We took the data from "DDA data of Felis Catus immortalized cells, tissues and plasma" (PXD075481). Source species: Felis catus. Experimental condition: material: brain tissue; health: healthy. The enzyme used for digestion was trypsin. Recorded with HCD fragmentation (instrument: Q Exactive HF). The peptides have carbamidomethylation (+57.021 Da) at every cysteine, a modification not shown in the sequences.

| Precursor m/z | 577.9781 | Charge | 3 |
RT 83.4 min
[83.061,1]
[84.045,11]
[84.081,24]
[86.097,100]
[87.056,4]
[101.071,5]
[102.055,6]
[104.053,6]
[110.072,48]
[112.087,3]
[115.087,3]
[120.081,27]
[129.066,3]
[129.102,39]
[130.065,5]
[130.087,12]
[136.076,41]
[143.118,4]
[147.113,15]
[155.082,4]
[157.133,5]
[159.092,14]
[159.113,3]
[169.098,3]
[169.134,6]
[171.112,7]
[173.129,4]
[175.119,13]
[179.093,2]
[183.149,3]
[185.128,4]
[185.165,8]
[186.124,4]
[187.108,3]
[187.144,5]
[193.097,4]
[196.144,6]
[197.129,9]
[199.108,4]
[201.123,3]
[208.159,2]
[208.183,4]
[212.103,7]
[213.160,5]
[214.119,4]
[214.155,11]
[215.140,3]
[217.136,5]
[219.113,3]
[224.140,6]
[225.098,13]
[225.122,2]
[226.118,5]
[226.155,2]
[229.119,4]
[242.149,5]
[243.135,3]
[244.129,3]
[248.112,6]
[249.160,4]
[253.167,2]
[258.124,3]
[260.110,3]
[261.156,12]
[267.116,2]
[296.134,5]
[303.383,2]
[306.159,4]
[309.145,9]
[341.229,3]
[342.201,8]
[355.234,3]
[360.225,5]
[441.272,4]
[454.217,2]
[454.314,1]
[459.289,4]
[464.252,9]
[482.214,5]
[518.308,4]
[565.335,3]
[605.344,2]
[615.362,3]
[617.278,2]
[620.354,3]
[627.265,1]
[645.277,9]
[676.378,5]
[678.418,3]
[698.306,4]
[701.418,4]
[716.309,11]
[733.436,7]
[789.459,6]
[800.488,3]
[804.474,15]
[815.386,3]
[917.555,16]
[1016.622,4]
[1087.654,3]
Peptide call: HSAWYAVLALRPGYK [0.99]
PTMs: none
Calculated monoisotopic mass: 1730.9257 Da
Precursor mass error: -7.6 ppm
Explained intensity: 60%
Bonds covered: 11 of 14
Species: Felis catus
Residues whose order the peaks leave open: H1-S2, P12-Y14
Interpreted peaks: 84.081 = Imm-K-NH3; 86.097 = Imm-L/I; 110.072 = Imm-H; 112.087 = Imm-R-NH3; 129.102 = y1-H2O; 130.087 = y1-NH3; 136.076 = Imm-Y; 143.118 = internal AV-CO; 147.113 = y1; 155.082 = internal PG; 157.133 = internal LA-CO; 159.092 = Imm-W; 171.112 = internal AV; 185.128 = internal LA; 185.165 = internal VL-CO; 213.160 = internal VL; 225.098 = b2; 258.124 = internal AW; 296.134 = b3; 341.229 = internal ALR; 355.234 = internal AVLA; 454.217 = a4; 454.314 = internal LALR; 459.289 = y8++; 464.252 = y4; 482.214 = b4; 620.354 = y5; 627.265 = b5-H2O; 645.277 = b5; 698.306 = b6-H2O; 716.309 = b6; 733.436 = y6; 804.474 = y7; 815.386 = b7; 917.555 = y8; 1016.622 = y9; 1087.654 = y10